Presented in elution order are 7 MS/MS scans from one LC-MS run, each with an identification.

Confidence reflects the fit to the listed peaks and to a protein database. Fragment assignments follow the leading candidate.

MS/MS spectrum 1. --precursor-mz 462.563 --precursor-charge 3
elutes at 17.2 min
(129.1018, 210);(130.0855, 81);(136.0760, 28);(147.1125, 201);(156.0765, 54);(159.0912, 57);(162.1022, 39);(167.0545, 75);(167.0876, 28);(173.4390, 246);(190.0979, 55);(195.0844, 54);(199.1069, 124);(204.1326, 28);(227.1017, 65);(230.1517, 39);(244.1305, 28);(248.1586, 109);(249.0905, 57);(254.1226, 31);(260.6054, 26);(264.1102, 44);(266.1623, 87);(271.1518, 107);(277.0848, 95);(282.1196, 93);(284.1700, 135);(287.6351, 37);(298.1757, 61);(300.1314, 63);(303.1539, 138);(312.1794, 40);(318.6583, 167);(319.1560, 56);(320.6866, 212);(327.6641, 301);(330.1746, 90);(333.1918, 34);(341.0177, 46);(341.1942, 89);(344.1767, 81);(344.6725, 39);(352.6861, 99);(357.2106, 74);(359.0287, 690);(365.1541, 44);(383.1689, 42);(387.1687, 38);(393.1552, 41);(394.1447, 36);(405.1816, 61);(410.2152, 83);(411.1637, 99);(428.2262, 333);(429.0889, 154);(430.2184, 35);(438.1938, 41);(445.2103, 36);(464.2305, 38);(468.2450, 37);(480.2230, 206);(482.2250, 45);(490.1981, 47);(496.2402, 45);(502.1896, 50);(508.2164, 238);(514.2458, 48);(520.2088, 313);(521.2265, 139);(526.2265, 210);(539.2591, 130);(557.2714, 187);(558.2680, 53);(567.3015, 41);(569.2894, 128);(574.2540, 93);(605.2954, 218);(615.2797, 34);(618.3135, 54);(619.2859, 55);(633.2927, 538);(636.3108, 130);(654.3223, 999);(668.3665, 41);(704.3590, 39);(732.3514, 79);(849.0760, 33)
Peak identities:
* 129.1018 = y1-H2O
* 130.0855 = y1-NH3
* 147.1125 = y1
* 199.1069 = int PE-CO
* 227.1017 = int PE
* 244.1305 = int KD
* 249.0905 = a2
* 260.6054 = b4 2+
* 264.1102 = int SGH-H2O
* 266.1623 = y2-H2O
* 277.0848 = b2
* 282.1196 = int SGH
* 284.1700 = y2
* 318.6583 = y6-H2O 2+
* 319.1560 = y6-NH3 2+
* 327.6641 = y6 2+
* 341.1942 = y3
* 387.1687 = b3-H2O
* 405.1816 = b3
* 410.2152 = y4-H2O
* 411.1637 = int ESGH
* 428.2262 = y4
* 508.2164 = int PESGH
* 514.2458 = b9-H2O 2+
* 520.2088 = b4
* 539.2591 = y5-H2O
* 557.2714 = y5
* 605.2954 = a5
* 615.2797 = b5-H2O
* 633.2927 = b5
* 636.3108 = y6-H2O
* 654.3223 = y6
* 668.3665 = b6-CH4SO
Rank 1: M(ox)EKDLVPESGHK - very strong
Calculated monoisotopic mass: 1384.6657 Da | Protein match: UDP-N-acetylglucosamine--N-acetylmuramyl-(pentapeptide) pyrophosphoryl-undecaprenol N-acetylglucosamine transferase (murG, Q8R5N5)

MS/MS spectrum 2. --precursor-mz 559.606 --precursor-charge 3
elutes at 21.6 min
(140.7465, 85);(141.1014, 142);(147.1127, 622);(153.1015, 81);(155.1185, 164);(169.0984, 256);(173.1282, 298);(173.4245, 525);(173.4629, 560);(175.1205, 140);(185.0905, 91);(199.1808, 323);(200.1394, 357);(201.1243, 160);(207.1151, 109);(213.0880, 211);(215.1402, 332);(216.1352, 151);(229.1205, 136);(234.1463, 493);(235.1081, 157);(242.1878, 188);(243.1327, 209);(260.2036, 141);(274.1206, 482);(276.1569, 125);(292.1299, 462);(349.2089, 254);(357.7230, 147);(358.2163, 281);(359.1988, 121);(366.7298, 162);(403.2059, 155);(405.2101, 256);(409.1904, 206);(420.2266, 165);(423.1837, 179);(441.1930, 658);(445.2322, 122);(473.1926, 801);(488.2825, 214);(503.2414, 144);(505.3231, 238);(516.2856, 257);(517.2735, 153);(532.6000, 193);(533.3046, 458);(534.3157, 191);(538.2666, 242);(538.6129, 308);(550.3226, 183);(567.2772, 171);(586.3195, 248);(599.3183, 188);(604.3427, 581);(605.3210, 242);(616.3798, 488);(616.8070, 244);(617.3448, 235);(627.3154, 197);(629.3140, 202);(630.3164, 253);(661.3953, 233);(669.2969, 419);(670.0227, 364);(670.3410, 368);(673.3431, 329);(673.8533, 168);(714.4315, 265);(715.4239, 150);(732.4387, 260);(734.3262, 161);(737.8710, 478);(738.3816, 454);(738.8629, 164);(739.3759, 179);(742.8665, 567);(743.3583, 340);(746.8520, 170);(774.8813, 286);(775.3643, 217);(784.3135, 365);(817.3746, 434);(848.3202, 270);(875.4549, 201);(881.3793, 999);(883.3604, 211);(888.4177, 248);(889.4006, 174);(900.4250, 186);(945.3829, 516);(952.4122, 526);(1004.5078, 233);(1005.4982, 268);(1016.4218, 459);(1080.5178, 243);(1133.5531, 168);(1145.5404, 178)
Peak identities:
* 147.1127 = y1
* 169.0984 = b2-NH3
* 274.1206 = int GSF-H2O
* 276.1569 = y2
* 292.1299 = int GSF
* 357.7230 = b7-H2O 2+
* 358.2163 = b7-NH3 2+
* 366.7298 = b7 2+
* 420.2266 = b4
* 423.1837 = y3
* 441.1930 = y7-CH4SO 2+
* 473.1926 = y7 2+
* 516.2856 = b5-NH3
* 533.3046 = b5
* 661.3953 = b6
* 669.2969 = y5-CH4SO
* 714.4315 = b7-H2O
* 715.4239 = b7-NH3
* 732.4387 = b7
* 848.3202 = y6
* 881.3793 = y7-CH4SO
* 945.3829 = y7
* 952.4122 = y8-CH4SO
* 1016.4218 = y8
Rank 1: KGSFLKAPDM(ox)YM(ox)EK - very strong
Calculated monoisotopic mass: 1675.7950 Da | Protein match: Fructose-1,6-bisphosphatase (glpX, D5RCD7)

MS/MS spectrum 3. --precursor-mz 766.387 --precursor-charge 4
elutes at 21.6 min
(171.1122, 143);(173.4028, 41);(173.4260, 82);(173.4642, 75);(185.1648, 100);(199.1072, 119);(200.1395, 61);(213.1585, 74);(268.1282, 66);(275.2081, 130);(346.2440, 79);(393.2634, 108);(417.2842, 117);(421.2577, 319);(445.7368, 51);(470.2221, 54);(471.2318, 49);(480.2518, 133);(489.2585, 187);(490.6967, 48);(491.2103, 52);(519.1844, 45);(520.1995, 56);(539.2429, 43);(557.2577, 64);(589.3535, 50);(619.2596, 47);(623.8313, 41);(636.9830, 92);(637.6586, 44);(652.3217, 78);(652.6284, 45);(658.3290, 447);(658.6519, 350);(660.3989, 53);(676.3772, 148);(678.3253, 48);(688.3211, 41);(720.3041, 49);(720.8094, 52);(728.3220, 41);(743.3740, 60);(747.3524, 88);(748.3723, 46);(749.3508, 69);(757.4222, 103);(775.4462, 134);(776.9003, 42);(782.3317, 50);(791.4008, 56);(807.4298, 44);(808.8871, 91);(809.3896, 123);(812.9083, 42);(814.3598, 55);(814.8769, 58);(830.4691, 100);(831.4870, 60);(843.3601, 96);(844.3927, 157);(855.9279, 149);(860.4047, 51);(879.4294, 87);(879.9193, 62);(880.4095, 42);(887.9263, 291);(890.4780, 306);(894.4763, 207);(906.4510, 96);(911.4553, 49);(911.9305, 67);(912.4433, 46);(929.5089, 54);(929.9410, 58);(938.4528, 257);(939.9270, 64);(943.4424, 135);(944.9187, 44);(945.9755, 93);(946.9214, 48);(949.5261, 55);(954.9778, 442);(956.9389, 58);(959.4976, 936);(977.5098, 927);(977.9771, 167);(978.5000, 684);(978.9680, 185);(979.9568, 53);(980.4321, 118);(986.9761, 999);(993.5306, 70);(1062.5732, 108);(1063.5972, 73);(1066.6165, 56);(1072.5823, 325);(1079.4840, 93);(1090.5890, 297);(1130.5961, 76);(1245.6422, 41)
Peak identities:
* 171.1122 = int VA
* 185.1648 = a2
* 199.1072 = int PT
* 200.1395 = int AK
* 213.1585 = b2
* 275.2081 = y2
* 346.2440 = y3
* 393.2634 = a4
* 417.2842 = y4
* 421.2577 = b4
* 445.7368 = b9 2+
* 470.2221 = int PASVD
* 480.2518 = b10-H2O 2+
* 489.2585 = b10 2+
* 557.2577 = int PASVDS
* 589.3535 = b6
* 658.3290 = y19 3+
* 660.3989 = y7
* 676.3772 = b7
* 757.4222 = b8-H2O
* 775.4462 = b8
* 807.4298 = y8
* 808.8871 = y15 2+
* 809.3896 = y15 2+ 13C
* 830.4691 = y9-CH4SO
* 844.3927 = y16 2+
* 855.9279 = y17-CH4SO 2+
* 887.9263 = y17 2+
* 890.4780 = b9
* 894.4763 = y9
* 906.4510 = y18-CH4SO 2+
* 929.9410 = y18-NH3 2+
* 938.4528 = y18 2+
* 954.9778 = y19-CH4SO 2+
* 959.4976 = b10-H2O
* 977.5098 = b10
* 977.9771 = y19-H2O 2+
* 986.9761 = y19 2+
* 993.5306 = y10
* 1072.5823 = b11-H2O
* 1090.5890 = b11
* 1130.5961 = y11
* 1245.6422 = y12
Rank 1: VLAHPASVDSIPTSANQEDHVSM(ox)GSVAAKK - very strong
Calculated monoisotopic mass: 3061.5139 Da | Protein match: Histidine ammonia-lyase 1 (hutH1, Q8RFC2)

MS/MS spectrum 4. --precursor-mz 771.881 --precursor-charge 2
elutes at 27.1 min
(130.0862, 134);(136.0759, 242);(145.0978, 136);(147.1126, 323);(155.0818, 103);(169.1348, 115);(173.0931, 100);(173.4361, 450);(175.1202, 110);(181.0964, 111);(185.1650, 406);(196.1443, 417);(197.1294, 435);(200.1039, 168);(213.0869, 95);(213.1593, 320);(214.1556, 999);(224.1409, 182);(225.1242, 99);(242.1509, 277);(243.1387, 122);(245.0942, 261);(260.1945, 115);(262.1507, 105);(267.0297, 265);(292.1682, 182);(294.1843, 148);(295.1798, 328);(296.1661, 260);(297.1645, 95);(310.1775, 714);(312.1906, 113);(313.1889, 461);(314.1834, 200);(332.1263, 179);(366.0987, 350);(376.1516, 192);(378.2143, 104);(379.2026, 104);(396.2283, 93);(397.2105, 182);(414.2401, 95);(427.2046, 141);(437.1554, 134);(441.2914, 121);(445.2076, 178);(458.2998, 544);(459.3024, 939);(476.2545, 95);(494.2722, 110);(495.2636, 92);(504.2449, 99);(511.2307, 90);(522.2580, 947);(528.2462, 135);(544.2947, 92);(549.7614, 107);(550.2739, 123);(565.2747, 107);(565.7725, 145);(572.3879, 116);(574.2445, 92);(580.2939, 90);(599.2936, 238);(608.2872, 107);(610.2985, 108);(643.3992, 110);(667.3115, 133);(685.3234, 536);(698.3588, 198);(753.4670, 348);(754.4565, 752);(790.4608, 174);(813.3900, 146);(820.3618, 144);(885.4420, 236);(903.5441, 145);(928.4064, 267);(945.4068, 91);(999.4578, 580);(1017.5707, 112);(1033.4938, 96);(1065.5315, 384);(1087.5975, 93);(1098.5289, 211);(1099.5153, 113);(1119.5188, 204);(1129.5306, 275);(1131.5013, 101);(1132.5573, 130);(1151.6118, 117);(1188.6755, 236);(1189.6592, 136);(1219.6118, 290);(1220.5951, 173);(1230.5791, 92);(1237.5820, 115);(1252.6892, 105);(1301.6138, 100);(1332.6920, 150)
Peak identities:
* 130.0862 = y1-NH3
* 136.0759 = Y immonium
* 147.1126 = y1
* 214.1556 = a2
* 224.1409 = b2-H2O
* 225.1242 = b2-NH3
* 242.1509 = b2
* 292.1682 = y2-H2O
* 295.1798 = b3-H2O
* 296.1661 = b3-NH3
* 310.1775 = y2
* 313.1889 = b3
* 376.1516 = int YPD
* 396.2283 = b4-H2O
* 397.2105 = b4-NH3
* 414.2401 = b4
* 504.2449 = y4-H2O
* 522.2580 = y4
* 565.2747 = y9 2+
* 565.7725 = y9 2+ 13C
* 667.3115 = y5-H2O
* 685.3234 = y5
* 885.4420 = y7
* 1065.5315 = y9-CH4SO
* 1129.5306 = y9
* 1230.5791 = y10
* 1301.6138 = y11
Rank 1: QIATPM(ox)SIYPDYK - very strong
Calculated monoisotopic mass: 1541.7436 Da | Protein match: L-rhamnonate dehydratase (HMPREF0397_0445, D5RB60)

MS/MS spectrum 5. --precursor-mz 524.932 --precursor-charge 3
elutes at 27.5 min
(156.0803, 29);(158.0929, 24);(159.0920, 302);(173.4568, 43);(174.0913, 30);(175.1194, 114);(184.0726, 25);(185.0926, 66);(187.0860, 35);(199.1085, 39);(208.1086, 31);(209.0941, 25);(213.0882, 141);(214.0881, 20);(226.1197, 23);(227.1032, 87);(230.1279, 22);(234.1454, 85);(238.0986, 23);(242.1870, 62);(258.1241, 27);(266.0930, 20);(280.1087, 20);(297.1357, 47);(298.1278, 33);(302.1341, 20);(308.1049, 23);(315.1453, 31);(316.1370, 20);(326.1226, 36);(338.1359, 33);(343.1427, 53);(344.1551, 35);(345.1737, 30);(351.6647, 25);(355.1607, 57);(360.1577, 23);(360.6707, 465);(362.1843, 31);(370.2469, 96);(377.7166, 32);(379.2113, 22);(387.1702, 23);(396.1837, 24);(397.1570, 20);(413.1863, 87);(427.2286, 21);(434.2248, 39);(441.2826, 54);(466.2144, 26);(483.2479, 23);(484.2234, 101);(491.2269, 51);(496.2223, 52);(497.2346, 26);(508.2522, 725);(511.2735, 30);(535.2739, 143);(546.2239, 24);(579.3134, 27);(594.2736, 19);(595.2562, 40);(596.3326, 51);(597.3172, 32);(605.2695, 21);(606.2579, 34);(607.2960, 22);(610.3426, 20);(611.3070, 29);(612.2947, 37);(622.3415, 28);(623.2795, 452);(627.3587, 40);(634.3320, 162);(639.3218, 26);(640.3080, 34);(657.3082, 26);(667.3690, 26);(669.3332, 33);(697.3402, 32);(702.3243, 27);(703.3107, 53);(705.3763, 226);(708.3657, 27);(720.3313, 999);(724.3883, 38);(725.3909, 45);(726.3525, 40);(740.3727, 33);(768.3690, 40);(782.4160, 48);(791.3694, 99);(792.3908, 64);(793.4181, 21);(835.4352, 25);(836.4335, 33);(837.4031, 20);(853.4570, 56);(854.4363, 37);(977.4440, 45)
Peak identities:
* 158.0929 = y1-NH3
* 159.0920 = W immonium
* 175.1194 = y1
* 185.0926 = int PD-CO
* 199.1085 = int PE-CO
* 209.0941 = int PE-H2O
* 213.0882 = int PD
* 226.1197 = int QP
* 227.1032 = int PE
* 230.1279 = int WA-CO
* 242.1870 = b2
* 258.1241 = int WA
* 344.1551 = y3-NH3
* 351.6647 = y6-H2O 2+
* 355.1607 = int QPE
* 360.1577 = int PDF
* 360.6707 = y6 2+
* 370.2469 = b3
* 396.1837 = y7 2+
* 427.2286 = b7 2+
* 491.2269 = y4-NH3
* 508.2522 = y4
* 546.2239 = int PDFGE
* 579.3134 = b5-NH3
* 596.3326 = b5
* 605.2695 = y5-H2O
* 606.2579 = y5-NH3
* 623.2795 = y5
* 657.3082 = y11-H2O 2+
* 702.3243 = y6-H2O
* 703.3107 = y6-NH3
* 720.3313 = y6
* 782.4160 = b6
* 791.3694 = y7
* 835.4352 = b7-H2O
* 836.4335 = b7-NH3
* 853.4570 = b7
* 977.4440 = y8
Rank 1: LKQPEWAPDFGER - very strong
Calculated monoisotopic mass: 1571.7732 Da | Protein match: glutamate formimidoyltransferase (ftcD, D5RBK0)

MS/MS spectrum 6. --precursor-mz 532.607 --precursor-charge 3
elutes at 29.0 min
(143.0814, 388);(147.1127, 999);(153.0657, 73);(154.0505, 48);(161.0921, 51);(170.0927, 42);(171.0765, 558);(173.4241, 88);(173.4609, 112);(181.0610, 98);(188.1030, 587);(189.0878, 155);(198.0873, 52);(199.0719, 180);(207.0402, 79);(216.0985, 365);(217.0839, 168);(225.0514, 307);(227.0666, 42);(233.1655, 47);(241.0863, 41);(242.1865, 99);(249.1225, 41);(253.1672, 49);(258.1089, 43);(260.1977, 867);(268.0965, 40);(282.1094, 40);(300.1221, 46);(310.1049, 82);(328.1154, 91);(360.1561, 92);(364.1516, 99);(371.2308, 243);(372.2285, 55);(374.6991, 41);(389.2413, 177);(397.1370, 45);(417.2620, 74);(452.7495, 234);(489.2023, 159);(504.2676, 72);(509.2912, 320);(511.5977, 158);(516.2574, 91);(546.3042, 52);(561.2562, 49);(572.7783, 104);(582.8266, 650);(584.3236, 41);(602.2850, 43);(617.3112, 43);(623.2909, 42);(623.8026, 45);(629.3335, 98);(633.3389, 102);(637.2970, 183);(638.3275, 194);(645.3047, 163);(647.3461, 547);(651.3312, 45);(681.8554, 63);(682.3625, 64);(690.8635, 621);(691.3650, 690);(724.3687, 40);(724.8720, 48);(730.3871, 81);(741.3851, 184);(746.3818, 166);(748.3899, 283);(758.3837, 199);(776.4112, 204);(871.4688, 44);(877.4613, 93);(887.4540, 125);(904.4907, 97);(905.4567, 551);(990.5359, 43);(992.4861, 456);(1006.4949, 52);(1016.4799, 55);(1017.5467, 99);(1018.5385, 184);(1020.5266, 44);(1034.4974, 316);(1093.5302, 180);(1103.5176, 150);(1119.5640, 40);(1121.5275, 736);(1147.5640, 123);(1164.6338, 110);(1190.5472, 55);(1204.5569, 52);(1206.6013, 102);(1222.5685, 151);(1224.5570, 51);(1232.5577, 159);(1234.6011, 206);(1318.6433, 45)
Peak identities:
* 147.1127 = y1
* 161.0921 = int TS-CO
* 171.0765 = int TS-H2O
* 188.1030 = a2
* 189.0878 = int TS
* 198.0873 = b2-H2O
* 199.0719 = b2-NH3
* 216.0985 = b2
* 217.0839 = int SE
* 242.1865 = y2-H2O
* 260.1977 = y2
* 360.1561 = int PFD
* 364.1516 = int SEF
* 371.2308 = y3-H2O
* 374.6991 = y6 2+
* 389.2413 = y3
* 417.2620 = int FIR
* 452.7495 = y7 2+
* 489.2023 = int PFDE
* 504.2676 = y4
* 509.2912 = y8 2+
* 516.2574 = int RPFD
* 546.3042 = int EFIR
* 582.8266 = y9 2+
* 602.2850 = int PFDEI
* 647.3461 = y10 2+
* 651.3312 = y5
* 681.8554 = y11-H2O 2+
* 682.3625 = y11-H2O 2+ 13C
* 690.8635 = y11 2+
* 691.3650 = y11 2+ 13C
* 741.3851 = y12 2+
* 748.3899 = y6
* 904.4907 = y7
* 1164.6338 = y9
* 1190.5472 = b10-NH3
Rank 1: NTSEFIRPFDEIK - very strong
Calculated monoisotopic mass: 1594.7991 Da | Protein match: ABC transporter, solute-binding protein (HMPREF0397_0709, D5RBX4)

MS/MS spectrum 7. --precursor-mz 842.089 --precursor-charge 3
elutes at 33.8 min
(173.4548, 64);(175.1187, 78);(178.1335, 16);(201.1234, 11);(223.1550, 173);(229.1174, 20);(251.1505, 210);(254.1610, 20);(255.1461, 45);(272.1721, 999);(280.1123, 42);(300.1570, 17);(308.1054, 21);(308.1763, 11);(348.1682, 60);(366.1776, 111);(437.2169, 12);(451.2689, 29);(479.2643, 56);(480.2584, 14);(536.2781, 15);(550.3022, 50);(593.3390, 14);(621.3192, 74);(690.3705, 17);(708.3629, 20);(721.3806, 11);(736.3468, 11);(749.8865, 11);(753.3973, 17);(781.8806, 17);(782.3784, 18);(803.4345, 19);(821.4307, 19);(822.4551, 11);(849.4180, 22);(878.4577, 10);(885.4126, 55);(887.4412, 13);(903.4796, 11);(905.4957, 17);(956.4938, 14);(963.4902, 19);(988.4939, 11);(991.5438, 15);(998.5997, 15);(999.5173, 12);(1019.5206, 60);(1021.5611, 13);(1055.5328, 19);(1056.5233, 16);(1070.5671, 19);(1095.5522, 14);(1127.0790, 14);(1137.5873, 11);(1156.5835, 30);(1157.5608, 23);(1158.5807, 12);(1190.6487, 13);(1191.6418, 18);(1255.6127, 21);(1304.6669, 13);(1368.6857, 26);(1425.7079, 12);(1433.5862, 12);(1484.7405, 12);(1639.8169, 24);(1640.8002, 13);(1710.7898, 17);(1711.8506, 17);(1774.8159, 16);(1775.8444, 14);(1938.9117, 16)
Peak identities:
* 175.1187 = y1
* 201.1234 = int SL
* 223.1550 = a2
* 229.1174 = int LD
* 251.1505 = b2
* 254.1610 = y2-H2O
* 255.1461 = y2-NH3
* 272.1721 = y2
* 300.1570 = int DIA
* 348.1682 = b3-H2O
* 366.1776 = b3
* 437.2169 = int EGLH
* 451.2689 = a4
* 479.2643 = b4
* 550.3022 = b5
* 690.3705 = b7-H2O
* 708.3629 = b7
* 781.8806 = b15 2+
* 782.3784 = b15 2+ 13C
* 803.4345 = b8-H2O
* 849.4180 = y7
* 1019.5206 = y9
* 1156.5835 = y10
* 1255.6127 = b12
* 1368.6857 = b13
* 1639.8169 = y15-CH4SO
Rank 1: HLDIAASLTM(ox)EGLHGIIDAYDPR - very strong
Calculated monoisotopic mass: 2523.2428 Da | Protein match: Histidine ammonia-lyase 1 (hutH1, Q8RFC2)

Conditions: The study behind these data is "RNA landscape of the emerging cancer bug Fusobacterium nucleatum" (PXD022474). The origin of the sample is Fusobacterium nucleatum subsp. nucleatum ATCC 23726. Sample conditions: strain: ATCC 23726. For digestion, trypsin was used. The fragmentation method was HCD, and the measurements were made on Orbitrap Fusion.